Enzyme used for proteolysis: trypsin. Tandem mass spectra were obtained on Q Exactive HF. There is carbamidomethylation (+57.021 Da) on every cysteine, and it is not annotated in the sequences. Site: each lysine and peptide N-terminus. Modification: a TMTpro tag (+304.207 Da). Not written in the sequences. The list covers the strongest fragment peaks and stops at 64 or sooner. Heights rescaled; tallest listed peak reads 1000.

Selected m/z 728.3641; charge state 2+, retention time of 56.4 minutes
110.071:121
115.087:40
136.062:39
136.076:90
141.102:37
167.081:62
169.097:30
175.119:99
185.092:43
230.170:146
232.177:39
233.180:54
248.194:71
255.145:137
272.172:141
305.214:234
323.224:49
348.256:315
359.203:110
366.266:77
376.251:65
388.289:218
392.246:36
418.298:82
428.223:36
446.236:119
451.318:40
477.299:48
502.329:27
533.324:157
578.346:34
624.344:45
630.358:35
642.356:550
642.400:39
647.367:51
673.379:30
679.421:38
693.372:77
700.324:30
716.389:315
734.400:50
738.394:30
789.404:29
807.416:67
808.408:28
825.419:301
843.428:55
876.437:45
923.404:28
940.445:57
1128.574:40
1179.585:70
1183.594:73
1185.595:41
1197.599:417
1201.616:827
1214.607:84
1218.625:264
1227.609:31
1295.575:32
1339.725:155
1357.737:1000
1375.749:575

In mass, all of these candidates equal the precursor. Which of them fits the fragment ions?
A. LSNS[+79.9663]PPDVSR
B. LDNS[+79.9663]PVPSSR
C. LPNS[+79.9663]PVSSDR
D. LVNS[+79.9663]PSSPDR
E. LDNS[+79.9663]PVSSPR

E
Matched ions (b and y): 2 for A, 7 for B, 2 for C, 2 for D and 9 for E.

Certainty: 0.98
Explained peaks: y1 175.119 | y2-17 255.145 | y2 272.172 | tag ion 305.214 | y3 359.203 | b1 418.298 | y4-18 428.223 | y4 446.236 | b2 533.324 | y6-18 624.344 | y6 642.356 | b3 647.367 | b4-98 716.389 | y8-98 825.419 | y8 923.404 | y9-98 940.445